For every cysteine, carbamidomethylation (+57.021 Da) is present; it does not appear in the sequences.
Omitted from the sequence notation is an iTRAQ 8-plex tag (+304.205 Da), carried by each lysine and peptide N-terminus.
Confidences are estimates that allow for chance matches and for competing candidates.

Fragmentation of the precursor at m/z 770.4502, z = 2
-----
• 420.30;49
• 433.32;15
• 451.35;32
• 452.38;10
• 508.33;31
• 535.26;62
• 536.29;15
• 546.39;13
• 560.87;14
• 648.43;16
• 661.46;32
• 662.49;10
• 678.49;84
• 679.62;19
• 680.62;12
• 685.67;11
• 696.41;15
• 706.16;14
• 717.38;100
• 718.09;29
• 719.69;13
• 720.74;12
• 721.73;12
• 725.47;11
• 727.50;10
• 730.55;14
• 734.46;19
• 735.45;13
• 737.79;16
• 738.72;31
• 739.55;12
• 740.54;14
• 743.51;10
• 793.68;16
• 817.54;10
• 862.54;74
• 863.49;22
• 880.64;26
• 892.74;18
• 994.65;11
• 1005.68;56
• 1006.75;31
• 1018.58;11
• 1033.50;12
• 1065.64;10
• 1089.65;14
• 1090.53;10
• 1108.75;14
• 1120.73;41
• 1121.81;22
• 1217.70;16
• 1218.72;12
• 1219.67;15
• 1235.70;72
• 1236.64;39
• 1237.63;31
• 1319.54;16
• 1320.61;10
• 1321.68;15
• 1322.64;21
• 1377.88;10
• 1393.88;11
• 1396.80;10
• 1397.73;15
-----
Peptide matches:
* DDIVDRAK	0.99
Modified residues: only the fixed ones
Calculated monoisotopic mass: 1538.8878 Da
Precursor mass error: -1.3 ppm
Intensity explained: 46%
Bonds covered: 7 of 7
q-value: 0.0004
Protein match: Glycine--tRNA ligase (Gars1, Q5I0G4)
Protein positions: 105-112
Assignments: y1 at 451.35 | y3 at 678.49 | y4 at 793.68 | y5 at 892.74 | y6 at 1005.68 | y7 at 1120.73 | y7²⁺ at 560.87 | b1 at 420.30 | b2 at 535.26 | b3 at 648.43 | b5 at 862.54 | b6 at 1018.58 | b7 at 1089.65 | y1-H2O at 433.32 | y3-NH3 at 661.46 | y1 iso1 at 452.38 | b2 iso1 at 536.29 | y3-NH3 iso1 at 662.49 | y3 iso1 at 679.62 | b5 iso1 at 863.49 | y6 iso1 at 1006.75 | b7 iso1 at 1090.53 | y7 iso1 at 1121.81

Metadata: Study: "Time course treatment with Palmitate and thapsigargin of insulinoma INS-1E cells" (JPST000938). Species of origin: Rattus rattus. enzyme=trypsin. Instrument = LTQ Orbitrap Velos; fragmentation = CID. Fragment tolerance: 0.5 m/z.